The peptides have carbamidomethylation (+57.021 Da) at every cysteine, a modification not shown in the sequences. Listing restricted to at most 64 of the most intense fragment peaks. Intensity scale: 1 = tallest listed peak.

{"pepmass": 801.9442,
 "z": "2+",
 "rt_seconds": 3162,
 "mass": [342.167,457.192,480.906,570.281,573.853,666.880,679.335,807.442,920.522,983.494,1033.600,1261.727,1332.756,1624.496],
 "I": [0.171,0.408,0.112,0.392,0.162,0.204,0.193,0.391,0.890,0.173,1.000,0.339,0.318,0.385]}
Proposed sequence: (+27.99)-EIADILLKEVFER
ID confidence: high
Mods: formylation on the N-terminus
Calculated monoisotopic mass: 1601.8665 Da
Precursor mass error: +4.6 ppm
Intensity explained: 87%
Backbone bonds with an ion: 7 of 12
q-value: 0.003
Peak annotations: 342.167: b(3), 457.192: b(4), 570.281: b(5), 573.853: y(9) 2+, 666.880: y(11) 2+, 679.335: y(5), 807.442: y(6), 920.522: y(7), 1033.600: y(8), 1261.727: y(10), 1332.756: y(11)

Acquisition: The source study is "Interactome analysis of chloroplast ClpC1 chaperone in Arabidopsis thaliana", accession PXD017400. The sample was taken from Arabidopsis thaliana. Sample conditions: material: rosette leaf, StrepTactin affinity eluate. Peptides were generated by digestion with trypsin. Run on Q Exactive.